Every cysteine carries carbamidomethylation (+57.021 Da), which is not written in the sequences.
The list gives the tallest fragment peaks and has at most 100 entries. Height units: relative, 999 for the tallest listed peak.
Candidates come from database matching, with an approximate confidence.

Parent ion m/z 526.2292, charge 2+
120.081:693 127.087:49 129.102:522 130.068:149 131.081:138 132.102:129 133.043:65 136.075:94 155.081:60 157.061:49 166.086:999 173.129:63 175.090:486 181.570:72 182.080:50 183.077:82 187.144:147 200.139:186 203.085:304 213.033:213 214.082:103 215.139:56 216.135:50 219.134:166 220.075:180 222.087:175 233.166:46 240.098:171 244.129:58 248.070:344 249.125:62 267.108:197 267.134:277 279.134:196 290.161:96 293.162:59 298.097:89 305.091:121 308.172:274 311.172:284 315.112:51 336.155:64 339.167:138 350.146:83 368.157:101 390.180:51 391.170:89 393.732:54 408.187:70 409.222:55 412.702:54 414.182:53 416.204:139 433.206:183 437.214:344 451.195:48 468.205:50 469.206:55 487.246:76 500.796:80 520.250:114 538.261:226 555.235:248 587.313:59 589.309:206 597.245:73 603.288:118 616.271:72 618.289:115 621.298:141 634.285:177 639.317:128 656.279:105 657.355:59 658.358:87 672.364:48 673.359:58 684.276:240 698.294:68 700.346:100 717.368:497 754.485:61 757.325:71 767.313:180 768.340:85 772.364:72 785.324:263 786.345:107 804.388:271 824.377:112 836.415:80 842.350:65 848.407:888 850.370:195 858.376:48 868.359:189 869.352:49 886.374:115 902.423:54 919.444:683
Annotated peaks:
y1+ 166.086
y2+ 267.134
y5+ 634.285
y7+ 804.388
b2+ 248.070
b3+ 305.091
b5+ 555.235
b6+ 684.276
b7+ 785.324
b8+ 886.374
y2-H2O+ 249.125
y5-H2O+ 616.271
b7-H2O+ 767.313
b8-H2O+ 868.359
a2+ 220.075
a6+ 656.279
a7+ 757.325
a8+ 858.376
internal-GIH 308.172
internal-HET-H2O 350.146
internal-HET 368.157
internal-GIHE 437.214
internal-CGIH 468.205
internal-HETT 469.206
imm. F 120.081
imm. C(cam) 133.043
First choice: SCGIHETTF [almost certain]
Elemental formula: C44H66N12O16S
Precursor error: -0.2 ppm
Intensity explained: 35%
Measured neutral mass: 1050.444 Da
Peptide ends: one end was not made by the enzyme

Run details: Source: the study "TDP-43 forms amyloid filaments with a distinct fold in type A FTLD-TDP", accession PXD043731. Derived from Homo sapiens. Protease for the digest: chymotrypsin. Precursors were fragmented using HCD; instrument: Orbitrap Eclipse.